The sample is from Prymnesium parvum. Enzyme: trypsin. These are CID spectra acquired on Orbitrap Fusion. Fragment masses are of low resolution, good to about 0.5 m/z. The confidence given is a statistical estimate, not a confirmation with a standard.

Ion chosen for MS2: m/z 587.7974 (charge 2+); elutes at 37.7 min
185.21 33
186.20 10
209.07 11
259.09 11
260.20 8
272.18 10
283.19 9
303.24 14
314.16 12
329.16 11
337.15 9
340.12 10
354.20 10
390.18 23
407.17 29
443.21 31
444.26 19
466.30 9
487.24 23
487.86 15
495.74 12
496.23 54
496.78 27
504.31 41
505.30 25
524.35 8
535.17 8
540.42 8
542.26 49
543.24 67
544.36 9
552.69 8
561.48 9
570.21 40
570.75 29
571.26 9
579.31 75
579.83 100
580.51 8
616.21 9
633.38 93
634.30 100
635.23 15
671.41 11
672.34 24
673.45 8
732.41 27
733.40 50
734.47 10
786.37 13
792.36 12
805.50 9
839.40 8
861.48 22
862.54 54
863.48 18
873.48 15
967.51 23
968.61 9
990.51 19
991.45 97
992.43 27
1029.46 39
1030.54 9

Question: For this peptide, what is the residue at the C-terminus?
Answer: K, that is, lysine.

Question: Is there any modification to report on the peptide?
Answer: Modifications to report: none.

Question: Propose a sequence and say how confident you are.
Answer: ALEEVENSGVK - 99%

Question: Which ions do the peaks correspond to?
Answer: [(185.21, "b2"), (303.24, "y3"), (314.16, "b3"), (390.18, "y4"), (443.21, "b4"), (496.23, "y9^2"), (504.31, "y5"), (524.35, "b5-H2O"), (542.26, "b5"), (552.69, "y10^2"), (633.38, "y6"), (671.41, "b6"), (732.41, "y7"), (861.48, "y8"), (990.51, "y9")]

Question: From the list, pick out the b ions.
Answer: b2, b3, b4, b5 and b6.

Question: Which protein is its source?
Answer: Thioredoxin-like fold domain-containing protein (AB1Y20_015803, A0AB34JYT0), residues 226 to 236.

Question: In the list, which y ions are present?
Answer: y3, y4, y5, y6, y7, y8, y9 and y10.